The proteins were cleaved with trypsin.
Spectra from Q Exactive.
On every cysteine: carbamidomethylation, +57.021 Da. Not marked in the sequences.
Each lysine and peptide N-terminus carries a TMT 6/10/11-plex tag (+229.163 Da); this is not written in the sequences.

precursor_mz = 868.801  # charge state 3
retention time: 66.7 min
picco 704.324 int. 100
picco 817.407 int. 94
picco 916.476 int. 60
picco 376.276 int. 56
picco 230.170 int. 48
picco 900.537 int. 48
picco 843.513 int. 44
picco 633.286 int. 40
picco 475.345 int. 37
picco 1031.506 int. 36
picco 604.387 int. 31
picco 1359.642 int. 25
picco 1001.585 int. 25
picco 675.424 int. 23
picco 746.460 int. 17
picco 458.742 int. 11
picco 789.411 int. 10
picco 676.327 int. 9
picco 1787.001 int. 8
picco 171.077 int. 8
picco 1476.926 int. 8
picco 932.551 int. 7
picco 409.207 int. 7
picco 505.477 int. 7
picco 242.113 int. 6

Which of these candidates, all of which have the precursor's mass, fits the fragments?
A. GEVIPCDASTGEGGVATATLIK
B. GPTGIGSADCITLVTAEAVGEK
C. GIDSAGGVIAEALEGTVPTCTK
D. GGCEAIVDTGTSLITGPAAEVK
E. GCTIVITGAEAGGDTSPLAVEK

GGCEAIVDTGTSLITGPAAEVK, labeled D.

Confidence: high
Fragment matches: 230.170 tag ion; 376.276 y(1); 475.345 y(2); 604.387 y(3); 633.286 b(4); 675.424 y(4); 676.327 a(5); 704.324 b(5); 746.460 y(5); 789.411 a(6); 817.407 b(6); 843.513 y(6); 900.537 y(7); 916.476 b(7); 1001.585 y(8); 1031.506 b(8); 1359.642 b(12)-H2O